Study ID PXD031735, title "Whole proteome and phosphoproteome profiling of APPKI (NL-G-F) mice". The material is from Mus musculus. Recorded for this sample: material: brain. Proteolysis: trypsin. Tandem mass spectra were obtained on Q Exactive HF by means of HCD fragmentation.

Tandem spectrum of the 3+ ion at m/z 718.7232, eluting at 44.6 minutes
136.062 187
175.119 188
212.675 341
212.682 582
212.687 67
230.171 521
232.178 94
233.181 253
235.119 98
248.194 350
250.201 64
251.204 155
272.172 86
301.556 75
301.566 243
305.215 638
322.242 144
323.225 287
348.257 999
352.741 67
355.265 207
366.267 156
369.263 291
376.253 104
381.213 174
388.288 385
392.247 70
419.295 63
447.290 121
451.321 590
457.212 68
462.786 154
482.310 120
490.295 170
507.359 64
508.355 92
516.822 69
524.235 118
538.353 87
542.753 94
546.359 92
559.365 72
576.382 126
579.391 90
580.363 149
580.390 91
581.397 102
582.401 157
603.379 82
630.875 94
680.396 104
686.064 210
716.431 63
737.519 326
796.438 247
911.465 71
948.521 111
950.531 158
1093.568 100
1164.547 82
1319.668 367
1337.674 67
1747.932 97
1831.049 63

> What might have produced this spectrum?
[TMTpro]-K[TMTpro]PES[Phospho]IDSEEK[TMTpro], probability 0.99

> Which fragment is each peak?
intact tag 305.22 | b(1)^2 369.26 | y(1) 451.32 | b(3)^2 482.31 | b(4)-98^2 516.82 | y(2) 580.36 | b(6)-98^2 630.88 | parent-98^3 686.06 | b(1) 737.52 | y(4) 796.44 | y(5) 911.47 | y(7)-98 1093.57 | y(9)-98 1319.67